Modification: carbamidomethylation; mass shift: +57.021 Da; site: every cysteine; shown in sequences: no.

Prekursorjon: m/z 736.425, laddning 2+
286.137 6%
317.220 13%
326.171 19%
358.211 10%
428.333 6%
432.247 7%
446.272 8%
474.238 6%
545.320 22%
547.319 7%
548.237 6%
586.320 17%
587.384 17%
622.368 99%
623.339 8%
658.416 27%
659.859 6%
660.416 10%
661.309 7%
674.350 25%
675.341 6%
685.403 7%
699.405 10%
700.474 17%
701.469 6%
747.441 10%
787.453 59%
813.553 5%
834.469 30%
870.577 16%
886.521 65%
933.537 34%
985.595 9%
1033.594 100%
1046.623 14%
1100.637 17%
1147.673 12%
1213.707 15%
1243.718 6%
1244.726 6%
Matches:
#1 IDPIFVELLN[+0.9840]GLK (99%)
PTMs: deamidation on N10
Molecular formula: C70H114N14O20
Intensity explained: 61%
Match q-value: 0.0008
Neutral mass: 1470.835 Da
Order not shown by the fragments: I1-D2, G11-K13
Annotated peaks: 1033.594: y9, 622.368: y11(2+), 886.521: y8, 787.453: y7, 658.416: y6, 545.320: y5, 326.171: b3, 586.320: b5, 317.220: y3, 358.211: int(PIF), 699.405: int(PIFVEL), 432.247: y4, 685.403: b6, 1244.726: y11 iso1, 1243.718: y11

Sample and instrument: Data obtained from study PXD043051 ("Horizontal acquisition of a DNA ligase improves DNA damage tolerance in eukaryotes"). The origin of the sample is Adineta vaga. Bdelloid rotifer Adineta vaga was exposed to X-ray radiation and its soluble proteome was compared with non-irradiated animals at several times after irradiation. The aim was to find proteins induced by ionizing radiation, such as a horizontally acquired DNA ligase. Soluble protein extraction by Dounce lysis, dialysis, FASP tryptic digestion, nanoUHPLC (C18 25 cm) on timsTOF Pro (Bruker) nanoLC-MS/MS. Protease: trypsin. The spectra were recorded on timsTOF Pro.